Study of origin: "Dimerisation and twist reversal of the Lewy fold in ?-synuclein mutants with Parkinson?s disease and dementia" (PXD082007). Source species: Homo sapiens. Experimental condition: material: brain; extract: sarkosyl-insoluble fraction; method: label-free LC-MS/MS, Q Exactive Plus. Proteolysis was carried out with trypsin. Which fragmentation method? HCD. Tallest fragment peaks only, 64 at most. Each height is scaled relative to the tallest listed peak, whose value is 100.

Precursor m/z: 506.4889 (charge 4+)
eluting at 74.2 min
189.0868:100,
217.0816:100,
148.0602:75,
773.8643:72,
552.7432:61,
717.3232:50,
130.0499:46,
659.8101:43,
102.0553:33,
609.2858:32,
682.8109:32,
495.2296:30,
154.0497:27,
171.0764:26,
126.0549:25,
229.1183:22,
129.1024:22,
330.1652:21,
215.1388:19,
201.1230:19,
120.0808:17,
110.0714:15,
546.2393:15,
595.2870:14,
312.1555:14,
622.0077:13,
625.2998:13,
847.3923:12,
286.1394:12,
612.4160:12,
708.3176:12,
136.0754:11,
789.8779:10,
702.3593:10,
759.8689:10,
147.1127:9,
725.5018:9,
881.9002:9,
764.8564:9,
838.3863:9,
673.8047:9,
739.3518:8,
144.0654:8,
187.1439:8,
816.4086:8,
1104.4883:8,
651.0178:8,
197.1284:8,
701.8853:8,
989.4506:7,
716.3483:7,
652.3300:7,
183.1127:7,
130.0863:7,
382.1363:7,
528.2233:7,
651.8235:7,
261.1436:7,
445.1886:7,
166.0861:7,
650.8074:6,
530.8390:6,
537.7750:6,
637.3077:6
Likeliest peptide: SELDTIDSQHRVHEDIE (99%)
Modifications: none | Formula: C83H131N25O34 | Calculated monoisotopic mass: 2021.9290 Da | Error: -1.2 ppm | Explained intensity: 51% | Bonds covered: 10 of 16 | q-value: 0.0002 | Protein match: Excitatory amino acid transporter 2 (SLC1A2, P43004) | Location: 499-515 | Organism: Homo sapiens | Termini: one end was not made by the enzyme | Order not fixed by the main ion series: S1-E2, S8-Q9, H10-H13, E14-D15
Fragment ions: 102.0553: immonium E, 110.0714: immonium H, 130.0499: y1-H2O, 148.0602: y1, 187.1439: internal-TI-CO, 189.0868: a2, 197.1284: internal-TI-H2O, 201.1230: internal-LD-CO, 215.1388: internal-TI, 217.0816: b2, 229.1183: internal-LD, 261.1436: y2, 312.1555: b3-H2O, 330.1652: b3, 382.1363: internal-HED, 445.1886: b4, 528.2233: b5-H2O, 546.2393: b5, 625.2998: y10++, 673.8047: y11-H2O++, 682.8109: y11++, 739.3518: y12++, 759.8689: b13++, 789.8779: y13++, 838.3863: y14-H2O++, 847.3923: y14++, 881.9002: b15++, 989.4506: b9